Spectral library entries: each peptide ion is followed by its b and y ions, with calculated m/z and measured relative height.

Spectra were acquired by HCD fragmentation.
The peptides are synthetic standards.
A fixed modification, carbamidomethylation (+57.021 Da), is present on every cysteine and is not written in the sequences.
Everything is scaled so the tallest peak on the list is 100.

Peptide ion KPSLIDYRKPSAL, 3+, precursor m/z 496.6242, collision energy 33
• 132.102 [11%] (y1)
• 157.097 [6%] (b3²⁺)
• 203.139 [6%] (y2)
• 226.155 [7%] (b2)
• 270.181 [1%] (b5²⁺)
• 290.171 [1%] (y3)
• 313.187 [1%] (b3)
• 336.214 [1%] (y6²⁺)
• 387.224 [6%] (y4)
• 417.745 [100%] (y7²⁺)
• 426.271 [5%] (b4)
• 475.259 [1%] (y8²⁺)
• 487.277 [1%] (b8²⁺)
• 515.319 [2%] (y5)
• 531.801 [5%] (y9²⁺)
• 539.355 [2%] (b5)
• 551.324 [1%] (b9²⁺)
• 588.343 [9%] (y10²⁺)
• 599.851 [1%] (b10²⁺)
• 631.859 [20%] (y11²⁺)
• 643.367 [2%] (b11²⁺)
• 654.382 [22%] (b6)
• 678.885 [3%] (b12²⁺)
• 680.385 [59%] (y12²⁺)
• 834.483 [10%] (y7)
• 949.510 [10%] (y8)
• 973.547 [3%] (b8)
• 1062.594 [6%] (y9)
• 1175.678 [2%] (y10)
• 1262.710 [3%] (y11)

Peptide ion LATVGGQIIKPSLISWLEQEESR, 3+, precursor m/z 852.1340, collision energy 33
• 175.119 [30%] (y1)
• 185.128 [58%] (b2)
• 262.151 [22%] (y2)
• 286.176 [48%] (b3)
• 391.194 [20%] (y3)
• 520.236 [20%] (y4)
• 648.295 [46%] (y5)
• 740.430 [14%] (b8)
• 777.337 [100%] (y6)
• 787.396 [10%] (y13²⁺)
• 851.444 [29%] (y14²⁺)
• 890.421 [77%] (y7)
• 907.986 [10%] (y15²⁺)
• 1076.501 [46%] (y8)
• 1085.579 [55%] (y19²⁺)
• 1135.113 [17%] (y20²⁺)
• 1163.533 [93%] (y9)
• 1185.637 [21%] (y21²⁺)
• 1276.617 [12%] (y10)
• 1573.786 [71%] (y13)

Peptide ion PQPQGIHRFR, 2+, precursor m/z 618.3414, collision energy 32
• 175.119 [18%] (y1)
• 226.119 [60%] (b2)
• 322.187 [6%] (y2)
• 505.786 [100%] (y8²⁺)
• 531.286 [19%] (b9²⁺)
• 569.815 [21%] (y9²⁺)
• 615.347 [7%] (y4)
• 785.453 [8%] (y6)
• 914.495 [5%] (b8)
• 1010.564 [45%] (y8)
• 1061.564 [5%] (b9)

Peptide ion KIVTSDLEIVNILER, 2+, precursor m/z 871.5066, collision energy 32
• 175.119 [36%] (y1)
• 242.186 [24%] (b2)
• 304.162 [11%] (y2)
• 341.255 [41%] (b3)
• 417.246 [18%] (y3)
• 442.302 [11%] (b4)
• 529.334 [8%] (b5)
• 530.330 [10%] (y4)
• 644.361 [46%] (b6)
• 644.373 [46%] (y5)
• 743.441 [42%] (y6)
• 757.445 [10%] (b7)
• 856.525 [47%] (y7)
• 886.488 [11%] (b8)
• 985.568 [53%] (y8)
• 999.572 [7%] (b9)
• 1098.641 [55%] (b10)
• 1098.652 [55%] (y9)
• 1212.683 [2%] (b11)
• 1213.679 [40%] (y10)
• 1300.711 [64%] (y11)
• 1325.767 [2%] (b12)
• 1401.758 [100%] (y12)
• 1438.852 [1%] (b13)
• 1500.827 [95%] (y13)
• 1613.911 [18%] (y14)

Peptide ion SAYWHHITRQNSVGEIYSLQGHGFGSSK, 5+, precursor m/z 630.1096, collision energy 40
• 147.113 [87%] (y1)
• 159.076 [74%] (b2)
• 234.145 [48%] (y2)
• 321.177 [16%] (y3)
• 322.140 [28%] (b3)
• 323.143 [7%] (b5²⁺)
• 360.177 [22%] (y7²⁺)
• 378.198 [36%] (y4)
• 388.688 [11%] (y8²⁺)
• 452.717 [17%] (y9²⁺)
• 508.219 [7%] (b4)
• 509.259 [18%] (y10²⁺)
• 525.267 [30%] (y5)
• 552.775 [31%] (y11²⁺)
• 582.288 [100%] (y6)
• 634.307 [20%] (y12²⁺)
• 640.818 [8%] (b10²⁺)
• 645.278 [22%] (b5)
• 697.839 [43%] (b11²⁺)
• 719.347 [43%] (y7)
• 741.355 [46%] (b12²⁺)
• 776.369 [80%] (y8)
• 782.337 [20%] (b6)
• 790.889 [16%] (b13²⁺)
• 819.400 [34%] (b14²⁺)
• 883.922 [31%] (b15²⁺)
• 904.427 [24%] (y9)
• 1017.511 [24%] (y10)
• 1104.543 [26%] (y11)
• 1152.570 [8%] (b9)

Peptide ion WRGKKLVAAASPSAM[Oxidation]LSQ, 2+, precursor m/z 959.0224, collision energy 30
• 147.076 [29%] (y1)
• 234.108 [31%] (y2)
• 494.228 [23%] (y4)
• 712.412 [30%] (b14²⁺)
• 749.350 [64%] (y7)
• 769.483 [20%] (b6)
• 785.930 [100%] (b15²⁺)
• 836.382 [24%] (y8)
• 842.472 [59%] (b16²⁺)
• 868.552 [36%] (b7)
• 885.988 [48%] (b17²⁺)
• 939.589 [28%] (b8)
• 1010.626 [26%] (b9)
• 1081.663 [42%] (b10)
• 1168.695 [56%] (b11)

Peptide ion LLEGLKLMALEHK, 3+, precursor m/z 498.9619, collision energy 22
• 147.113 [1%] (y1)
• 227.175 [19%] (b2)
• 284.172 [2%] (y2)
• 299.171 [1%] (y5²⁺)
• 356.218 [3%] (b3)
• 364.692 [1%] (y6²⁺)
• 384.255 [1%] (b7²⁺)
• 413.214 [1%] (y3)
• 421.234 [1%] (y7²⁺)
• 485.281 [1%] (y8²⁺)
• 526.298 [2%] (y4)
• 541.823 [1%] (y9²⁺)
• 541.836 [1%] (b10²⁺)
• 570.334 [16%] (y10²⁺)
• 597.336 [3%] (y5)
• 606.357 [1%] (b11²⁺)
• 634.855 [100%] (y11²⁺)
• 654.419 [1%] (b6)
• 674.886 [1%] (b12²⁺)
• 691.397 [19%] (y12²⁺)
• 728.376 [1%] (y6)
• 767.503 [2%] (b7)
• 841.460 [1%] (y7)
• 898.543 [1%] (b8)
• 969.580 [1%] (b9)

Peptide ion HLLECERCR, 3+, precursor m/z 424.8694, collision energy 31
• 175.119 [5%] (y1)
• 246.129 [5%] (y3²⁺)
• 251.150 [20%] (b2)
• 310.650 [1%] (y4²⁺)
• 335.150 [5%] (y2)
• 364.234 [3%] (b3)
• 390.666 [12%] (y5²⁺)
• 455.187 [7%] (y6²⁺)
• 469.729 [1%] (b7²⁺)
• 491.251 [2%] (y3)
• 493.277 [3%] (b4)
• 511.729 [87%] (y7²⁺)
• 568.271 [100%] (y8²⁺)
• 620.293 [1%] (y4)
• 653.308 [1%] (b5)
• 780.324 [1%] (y5)
• 909.367 [1%] (y6)

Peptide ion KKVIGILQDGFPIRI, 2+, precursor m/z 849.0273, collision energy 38
• 132.102 [2%] (y1)
• 257.197 [28%] (b2)
• 288.203 [6%] (y2)
• 356.266 [28%] (b3)
• 469.350 [10%] (b4)
• 498.340 [19%] (y4)
• 526.371 [6%] (b5)
• 639.455 [6%] (b6)
• 645.408 [4%] (y5)
• 702.430 [100%] (y6)
• 752.539 [3%] (b7)
• 817.457 [11%] (y7)
• 945.515 [27%] (y8)
• 1058.599 [32%] (y9)
• 1171.683 [11%] (y10)
• 1228.705 [60%] (y11)
• 1341.789 [33%] (y12)
• 1440.857 [15%] (y13)

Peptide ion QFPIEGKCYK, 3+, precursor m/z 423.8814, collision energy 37
• 147.113 [100%] (y1)
• 276.134 [4%] (b2)
• 299.655 [2%] (y4²⁺)
• 310.176 [29%] (y2)
• 328.165 [11%] (y5²⁺)
• 373.187 [3%] (b3)
• 392.687 [4%] (y6²⁺)
• 449.229 [13%] (y7²⁺)
• 470.207 [93%] (y3)
• 497.755 [9%] (y8²⁺)
• 571.289 [3%] (y9²⁺)
• 598.302 [12%] (y4)
• 655.323 [59%] (y5)
• 784.366 [73%] (y6)
• 897.450 [28%] (y7)
• 994.503 [2%] (y8)